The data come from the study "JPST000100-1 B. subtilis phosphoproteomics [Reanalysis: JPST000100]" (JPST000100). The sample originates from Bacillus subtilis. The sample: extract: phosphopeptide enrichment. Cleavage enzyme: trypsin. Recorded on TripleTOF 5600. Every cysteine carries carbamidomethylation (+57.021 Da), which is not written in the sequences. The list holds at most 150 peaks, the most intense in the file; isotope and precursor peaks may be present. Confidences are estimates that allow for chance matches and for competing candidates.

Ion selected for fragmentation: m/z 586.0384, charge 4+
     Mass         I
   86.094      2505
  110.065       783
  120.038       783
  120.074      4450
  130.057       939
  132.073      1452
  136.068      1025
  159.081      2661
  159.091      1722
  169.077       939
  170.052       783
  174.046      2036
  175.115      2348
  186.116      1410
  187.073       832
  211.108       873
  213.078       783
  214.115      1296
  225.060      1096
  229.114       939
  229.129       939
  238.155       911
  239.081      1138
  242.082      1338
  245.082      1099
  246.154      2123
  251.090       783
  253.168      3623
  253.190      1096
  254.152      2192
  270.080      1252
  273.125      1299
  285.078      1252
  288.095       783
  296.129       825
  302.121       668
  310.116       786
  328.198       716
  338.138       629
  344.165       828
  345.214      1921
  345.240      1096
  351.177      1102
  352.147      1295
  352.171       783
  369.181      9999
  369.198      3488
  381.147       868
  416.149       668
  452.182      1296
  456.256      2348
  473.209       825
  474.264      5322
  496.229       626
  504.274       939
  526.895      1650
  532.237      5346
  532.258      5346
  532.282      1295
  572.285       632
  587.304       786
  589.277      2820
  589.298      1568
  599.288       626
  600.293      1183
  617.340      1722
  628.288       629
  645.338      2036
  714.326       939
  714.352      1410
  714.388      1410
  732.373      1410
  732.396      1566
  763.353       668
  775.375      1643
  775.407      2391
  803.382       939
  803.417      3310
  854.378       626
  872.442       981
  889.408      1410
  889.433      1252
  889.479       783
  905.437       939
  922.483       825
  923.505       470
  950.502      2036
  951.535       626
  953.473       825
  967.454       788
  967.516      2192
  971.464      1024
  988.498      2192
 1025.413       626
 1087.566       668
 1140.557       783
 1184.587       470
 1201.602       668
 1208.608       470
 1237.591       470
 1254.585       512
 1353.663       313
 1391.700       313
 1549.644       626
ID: RPDYISAFW[Trp->Kynurenin]NVVNWDEVAR
Chance of being right: 0.85
Runners-up: something unlisted (0.15)
Formula: C107H153N29O31 | Monoisotopic mass: 2340.1287 Da | Share of listed intensity explained: 36% | Cleavages seen: 14 of 18 | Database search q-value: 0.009 | Taxon: Bacillus subtilis | Observed mass: 2340.124 Da
Peaks accounted for:
mz,ion
246.154,y2
474.264,y4
589.298,y5
775.375,y6
889.408,y7
988.498,y8
1087.566,y9
1201.602,y10
1391.700,y11
905.437,y15++
369.181,b3
532.258,b4
645.338,b5
732.373,b6
803.417,b7
1140.557,b9
1254.585,b10
1353.663,b11
229.129,y2-NH3
328.198,y3-NH3
456.256,y4-H2O
971.464,y8-NH3
1184.587,y10-NH3
351.177,b3-H2O
714.352,b6-H2O
1237.591,b10-NH3
617.340,a5
86.094,imm L/I
159.091,imm W